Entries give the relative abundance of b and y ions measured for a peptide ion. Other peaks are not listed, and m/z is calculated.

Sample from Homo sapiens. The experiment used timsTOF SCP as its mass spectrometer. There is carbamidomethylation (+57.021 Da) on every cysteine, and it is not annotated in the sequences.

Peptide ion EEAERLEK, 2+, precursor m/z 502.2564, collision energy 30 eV
545.341; 29 y4
615.273; 44 b5
674.383; 50 y5
728.357; 95 b6
745.420; 100 y6
857.400; 8 b7
874.463; 52 y7

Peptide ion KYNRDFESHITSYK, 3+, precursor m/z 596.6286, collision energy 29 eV
281.658; 57 b4 2+
310.176; 66 y2
339.172; 100 b5 2+
374.703; 90 y6 2+
397.208; 63 y3
418.219; 78 y7 2+
477.227; 59 b7 2+
498.256; 33 y4
556.275; 61 y9 2+
589.273; 44 b9 2+
611.340; 28 y5
645.815; 53 b10 2+
677.337; 55 b5
696.339; 46 b11 2+
739.855; 67 b12 2+
748.399; 32 y6
748.860; 57 y12 2+
821.386; 51 b13 2+
830.392; 56 y13 2+
835.431; 62 y7
1040.480; 36 b8

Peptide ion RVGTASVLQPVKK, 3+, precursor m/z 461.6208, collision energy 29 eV
275.208; 54 y2
374.276; 41 y3
414.246; 44 b4
471.329; 66 y4
485.283; 58 b5
572.315; 95 b6
599.388; 47 y5
671.383; 100 b7
712.472; 81 y6
784.468; 70 b8

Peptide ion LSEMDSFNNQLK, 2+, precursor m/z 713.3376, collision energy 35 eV
330.166; 80 b3
461.206; 56 b4
502.298; 49 y4
576.233; 49 b5
616.341; 74 y5
663.265; 39 b6
763.410; 51 y6
810.334; 55 b7
850.442; 32 y7
924.377; 46 b8
965.469; 50 y8
1096.509; 100 y9
1312.584; 65 y11

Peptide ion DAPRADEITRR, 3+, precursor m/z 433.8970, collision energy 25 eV
331.220; 78 y2
337.701; 64 y5 2+
430.733; 100 y7 2+
432.268; 42 y3
434.712; 27 b8 2+
511.262; 38 b5
557.310; 76 y9 2+
626.289; 52 b6
755.332; 37 b7

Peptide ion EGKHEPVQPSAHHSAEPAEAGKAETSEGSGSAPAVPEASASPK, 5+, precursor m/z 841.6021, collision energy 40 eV
244.166; 22 y2
393.703; 58 y8 2+
443.237; 46 y9 2+
452.225; 26 b4
489.267; 43 y5
527.282; 100 y11 2+
560.304; 25 y6
581.268; 41 b5
717.847; 67 b13 2+
786.399; 64 y8
861.403; 34 b16 2+
865.416; 60 y19 2+
885.468; 16 y9
905.448; 16 b8
956.505; 22 y10
1045.488; 41 b20 2+
1053.557; 8 y11

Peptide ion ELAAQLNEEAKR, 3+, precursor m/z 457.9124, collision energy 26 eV
303.214; 40 y2
314.171; 38 b3
373.693; 46 y6 2+
374.251; 31 y3
430.235; 32 y7 2+
494.265; 34 y8 2+
503.294; 34 y4
513.267; 55 b5
529.783; 61 y9 2+
565.302; 100 y10 2+
621.844; 28 y11 2+
632.336; 34 y5
746.379; 55 y6
859.463; 45 y7
869.436; 12 b8
987.522; 28 y8
1058.559; 18 y9

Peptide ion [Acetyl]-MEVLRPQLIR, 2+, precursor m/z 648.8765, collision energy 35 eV
303.101; 100 b2
401.287; 55 y3
402.169; 90 b3
515.253; 57 b4
626.398; 64 y5
671.354; 80 b5
895.584; 68 y7
896.466; 75 b7
1122.634; 16 b9

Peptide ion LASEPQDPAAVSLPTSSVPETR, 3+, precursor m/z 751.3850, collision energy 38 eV
276.167; 43 y2
401.203; 44 b4
487.251; 60 y9 2+
498.256; 52 b5
502.262; 56 y4
601.330; 33 y5
626.314; 35 b6
688.362; 35 y6
741.341; 41 b7
756.407; 76 y15 2+
775.394; 64 y7
876.442; 100 y8
909.431; 28 b9
973.495; 79 y9
980.468; 27 b10

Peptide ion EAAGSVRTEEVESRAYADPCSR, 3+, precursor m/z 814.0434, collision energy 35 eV
422.182; 24 y3
519.234; 37 y4
634.261; 58 y5
961.448; 100 b18 2+
1089.990; 47 b20 2+

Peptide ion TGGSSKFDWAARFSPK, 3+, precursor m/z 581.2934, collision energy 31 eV
353.206; 55 y6 2+
478.266; 38 y4
481.764; 100 y8 2+
483.719; 71 b9 2+
539.277; 7 y9 2+
634.367; 21 y5
705.404; 90 y6
706.341; 43 b13 2+
720.375; 99 y12 2+
749.857; 79 b14 2+
776.441; 58 y7
780.352; 42 b8
792.402; 62 y14 2+
820.913; 69 y15 2+
962.521; 22 y8

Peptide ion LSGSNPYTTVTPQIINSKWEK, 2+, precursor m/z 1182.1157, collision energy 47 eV
459.220; 100 b5
462.235; 84 y3
590.330; 85 y4
677.362; 56 y5
719.336; 54 b7
820.384; 58 b8
904.489; 58 y7
921.431; 29 b9
1020.500; 67 b10
1121.547; 54 b11
1543.848; 80 y13